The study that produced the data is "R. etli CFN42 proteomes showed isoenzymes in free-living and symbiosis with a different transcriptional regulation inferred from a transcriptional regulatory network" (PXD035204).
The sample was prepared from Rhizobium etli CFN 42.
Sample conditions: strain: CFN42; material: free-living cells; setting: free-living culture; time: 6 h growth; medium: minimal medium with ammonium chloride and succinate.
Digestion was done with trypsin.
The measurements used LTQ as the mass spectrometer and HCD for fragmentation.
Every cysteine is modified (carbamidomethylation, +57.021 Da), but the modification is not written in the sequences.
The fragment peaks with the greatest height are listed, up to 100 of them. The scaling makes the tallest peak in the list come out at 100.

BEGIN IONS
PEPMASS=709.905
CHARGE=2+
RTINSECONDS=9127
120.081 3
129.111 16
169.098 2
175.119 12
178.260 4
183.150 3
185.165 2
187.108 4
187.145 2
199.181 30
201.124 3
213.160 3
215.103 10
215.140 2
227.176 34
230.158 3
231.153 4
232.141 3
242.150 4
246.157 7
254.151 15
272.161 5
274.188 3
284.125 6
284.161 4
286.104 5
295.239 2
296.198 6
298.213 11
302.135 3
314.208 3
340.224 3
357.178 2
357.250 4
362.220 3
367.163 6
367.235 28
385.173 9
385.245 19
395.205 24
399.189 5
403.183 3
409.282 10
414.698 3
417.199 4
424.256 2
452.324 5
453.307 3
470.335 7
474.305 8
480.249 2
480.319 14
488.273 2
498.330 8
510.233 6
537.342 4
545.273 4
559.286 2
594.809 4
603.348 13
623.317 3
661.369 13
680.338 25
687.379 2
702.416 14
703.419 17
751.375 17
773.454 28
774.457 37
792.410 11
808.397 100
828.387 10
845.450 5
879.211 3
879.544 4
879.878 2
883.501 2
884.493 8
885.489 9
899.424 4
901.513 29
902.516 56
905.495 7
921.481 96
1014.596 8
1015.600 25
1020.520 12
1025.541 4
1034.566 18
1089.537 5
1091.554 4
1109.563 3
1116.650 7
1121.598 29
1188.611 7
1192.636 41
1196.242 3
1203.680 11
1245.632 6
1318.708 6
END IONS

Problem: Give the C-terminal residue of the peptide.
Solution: Arginine, symbol R.

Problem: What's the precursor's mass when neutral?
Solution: Take the m/z, subtract 1.00728, multiply what remains by 2, and you get 1417.795 Da.

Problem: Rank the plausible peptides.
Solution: LLASIIGAGIDYGR
Conf.: 99%
Other contenders: none

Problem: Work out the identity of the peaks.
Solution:
- y1, 175.119
- a2, 199.181
- internal SI, 201.124
- b2, 227.176
- y2, 232.141
- internal IGA, 242.150
- internal LAS-H2O, 254.151
- internal LAS, 272.161
- internal SII-H2O, 296.198
- b3, 298.213
- internal SII, 314.208
- internal AGID, 357.178
- a4, 357.250
- b4-H2O, 367.235
- b4, 385.245
- y3, 395.205
- a5, 470.335
- b5-H2O, 480.319
- b5, 498.330
- y4, 510.233
- y5, 623.317
- y6, 680.338
- y7, 751.375
- y8, 808.397
- y9, 921.481
- y10, 1034.566
- y11, 1121.598
- y12, 1192.636
Further peaks fit a co-eluting peptide: VDSTLQAVESLVR (2+), giving b2 215.103, y2 274.188, b3 302.135, b4 403.183, y4 474.305, y5 603.348, y6 702.416, y7 773.454, y8 901.513, y9 1014.596